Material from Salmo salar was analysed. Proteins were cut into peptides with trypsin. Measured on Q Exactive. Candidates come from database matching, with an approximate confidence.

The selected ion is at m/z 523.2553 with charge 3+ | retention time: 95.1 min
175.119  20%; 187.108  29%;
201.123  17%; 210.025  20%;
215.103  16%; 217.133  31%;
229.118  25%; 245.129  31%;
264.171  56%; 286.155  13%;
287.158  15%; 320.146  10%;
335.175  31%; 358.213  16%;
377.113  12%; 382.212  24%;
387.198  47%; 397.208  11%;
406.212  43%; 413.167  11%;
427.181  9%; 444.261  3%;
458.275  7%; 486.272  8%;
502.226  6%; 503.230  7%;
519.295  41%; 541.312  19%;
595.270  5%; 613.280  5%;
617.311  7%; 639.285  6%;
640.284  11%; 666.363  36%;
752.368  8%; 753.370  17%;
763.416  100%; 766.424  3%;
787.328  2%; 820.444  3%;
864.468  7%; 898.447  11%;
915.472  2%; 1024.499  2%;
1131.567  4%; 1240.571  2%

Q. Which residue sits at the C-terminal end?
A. Lysine [K].

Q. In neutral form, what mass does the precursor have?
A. First m/z − 1.00728, then × 3: 1566.744 Da.

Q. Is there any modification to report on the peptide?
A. Yes (carbamidomethylation on C6).

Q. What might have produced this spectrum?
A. IDVSEC(+57.02)TPFLAGMK
ID confidence: 99%

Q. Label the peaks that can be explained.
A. {"y3+": 335.175, "y4+": 406.212, "y5+": 519.295, "y6+": 666.363, "y7+": 763.416, "y7++": 382.212, "y8+": 864.468, "y9+": 1024.499, "y11+": 1240.571, "b2+": 229.118, "b4-H2O+": 397.208, "b7-H2O+": 787.328, "a2+": 201.123, "VS internal": 187.108, "DV internal": 215.103, "PF-CO internal": 217.133, "PF internal": 245.129, "PFL internal": 358.213, "SEC(+57.02) internal": 377.113, "PFLAG internal": 486.272, "PFLAGM internal": 617.311}

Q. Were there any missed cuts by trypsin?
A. None.

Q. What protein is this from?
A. Apolipoprotein B-100 (LOC123723740, A0A1S3M8S7), residues 935 to 948 (not unique: other genes encoding it, 1).

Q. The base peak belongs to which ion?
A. At m/z 763.416 the ion is y7+, which denotes the last 7 residues (PFLAGMK), charge 1+.

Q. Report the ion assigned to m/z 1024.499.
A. The signal at m/z 1024.499 is annotated y9+: the last 9 residues (CTPFLAGMK), charge 1+.